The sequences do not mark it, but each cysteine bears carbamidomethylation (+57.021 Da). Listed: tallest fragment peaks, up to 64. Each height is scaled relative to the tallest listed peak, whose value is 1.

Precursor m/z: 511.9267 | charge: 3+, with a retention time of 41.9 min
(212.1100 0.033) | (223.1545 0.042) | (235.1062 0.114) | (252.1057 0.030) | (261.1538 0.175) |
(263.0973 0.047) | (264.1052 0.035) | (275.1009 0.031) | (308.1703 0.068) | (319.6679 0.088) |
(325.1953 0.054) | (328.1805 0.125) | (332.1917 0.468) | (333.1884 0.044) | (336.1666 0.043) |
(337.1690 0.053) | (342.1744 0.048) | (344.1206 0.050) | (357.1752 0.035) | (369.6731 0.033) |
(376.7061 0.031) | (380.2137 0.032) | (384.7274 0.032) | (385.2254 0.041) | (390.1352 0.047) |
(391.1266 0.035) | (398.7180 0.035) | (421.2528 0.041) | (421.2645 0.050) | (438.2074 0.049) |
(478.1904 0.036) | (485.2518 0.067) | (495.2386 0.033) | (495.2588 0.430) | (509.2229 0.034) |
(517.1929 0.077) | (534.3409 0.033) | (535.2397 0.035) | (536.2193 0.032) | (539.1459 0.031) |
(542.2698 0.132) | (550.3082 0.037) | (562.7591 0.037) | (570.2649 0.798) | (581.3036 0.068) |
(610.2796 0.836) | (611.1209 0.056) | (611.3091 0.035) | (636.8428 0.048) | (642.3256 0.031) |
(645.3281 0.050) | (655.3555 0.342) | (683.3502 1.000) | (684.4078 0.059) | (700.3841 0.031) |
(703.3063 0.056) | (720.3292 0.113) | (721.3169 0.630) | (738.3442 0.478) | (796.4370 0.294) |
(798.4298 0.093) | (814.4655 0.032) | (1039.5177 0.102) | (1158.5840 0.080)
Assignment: DFLHGLIQDYAGGK [very high]
PTMs: none; Elemental formula: C70H104N18O21; Calculated monoisotopic mass: 1532.7623 Da; Matched intensity: 77%; Bonds covered: 8 of 13; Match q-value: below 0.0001; Neutral mass: 1532.758 Da
Marked peaks: a2 235.11 | y3 261.15 | internal-LHG 308.17 | y4 332.19 | b6^2 342.17 | internal-IQD 357.18 | y7^2 369.67 | b7^2 398.72 | internal-LHGL 421.25 | internal-QDYA 478.19 | b4-18 495.24 | y5 495.26 | a5 542.27 | b5 570.26 | y6 610.28 | a6 655.36 | b6 683.35 | y7-18 720.33 | y7-17 721.32 | y7 738.34 | b7 796.44 | b9 1039.52 | y11 1158.58

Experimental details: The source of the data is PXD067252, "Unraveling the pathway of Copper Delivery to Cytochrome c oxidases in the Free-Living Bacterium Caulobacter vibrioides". The specimen is from Caulobacter vibrioides NA1000. Recorded for this sample: strain: NA1000; material: whole cells. Proteolytic enzyme: trypsin. The spectra were recorded on timsTOF Pro.